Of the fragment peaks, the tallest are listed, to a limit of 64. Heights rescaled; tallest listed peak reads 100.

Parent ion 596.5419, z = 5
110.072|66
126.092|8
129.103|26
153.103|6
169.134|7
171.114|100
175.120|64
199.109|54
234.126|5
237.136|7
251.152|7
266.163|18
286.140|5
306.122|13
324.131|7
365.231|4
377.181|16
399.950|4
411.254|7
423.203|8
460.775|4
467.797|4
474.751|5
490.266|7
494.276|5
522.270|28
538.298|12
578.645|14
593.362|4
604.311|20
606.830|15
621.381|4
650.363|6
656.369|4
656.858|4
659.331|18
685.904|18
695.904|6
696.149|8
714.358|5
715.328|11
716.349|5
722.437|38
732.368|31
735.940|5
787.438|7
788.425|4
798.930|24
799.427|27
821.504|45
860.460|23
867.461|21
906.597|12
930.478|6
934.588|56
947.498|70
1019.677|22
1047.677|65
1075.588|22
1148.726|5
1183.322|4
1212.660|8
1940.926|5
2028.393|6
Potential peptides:
1. PTPVQRGALVLIHGEVVHKSKQNLSDR | 0.99
PTMs: none | Molecular formula: C130H220N42O38 | Calculated monoisotopic mass: 2977.6574 Da | Precursor mass error: +5.3 ppm | Share of listed intensity explained: 60% | Protein match: Phytanoyl-CoA dioxygenase domain-containing protein 1 (PHYHD1, Q5SRE7) | Residues: 229-255 | Organism: Homo sapiens | Order not shown by the fragments: P1-T2, P3-L9, V10-I12, G14-V16, S25-D26
Identified fragments:
110.072|66 imm. H
126.092|8 n/a
129.103|26 n/a
153.103|6 n/a
169.134|7 n/a
171.114|100 a2
175.120|64 y1
199.109|54 b2
234.126|5 n/a
237.136|7 int. VH
251.152|7 int. IH
266.163|18 int. HK
286.140|5 int. GEV
306.122|13 int. HGE-18
324.131|7 int. HGE
365.231|4 int. VHK
377.181|16 y3
399.950|4 n/a
411.254|7 n/a
423.203|8 int. HGEV
460.775|4 b9^2+
467.797|4 n/a
474.751|5 n/a
490.266|7 y4
494.276|5 n/a
522.270|28 n/a
538.298|12 y9^2+
578.645|14 y15^3+
593.362|4 n/a
604.311|20 y5
606.830|15 y10^2+
621.381|4 n/a
650.363|6 n/a
656.369|4 y11^2+
656.858|4 n/a
659.331|18 n/a
685.904|18 n/a
695.904|6 n/a
696.149|8 n/a
714.358|5 y6-18
715.328|11 n/a
716.349|5 n/a
722.437|38 n/a
732.368|31 y6
735.940|5 n/a
787.438|7 n/a
788.425|4 n/a
798.930|24 y14^2+
799.427|27 y14^2+ iso1
821.504|45 n/a
860.460|23 y7
867.461|21 y15^2+
906.597|12 n/a
930.478|6 y8-17
934.588|56 n/a
947.498|70 y8
1019.677|22 n/a
1047.677|65 n/a
1075.588|22 y9
1148.726|5 n/a
1183.322|4 n/a
1212.660|8 y10
1940.926|5 n/a
2028.393|6 n/a

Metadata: The sample comes from Homo sapiens. Fragmented using HCD.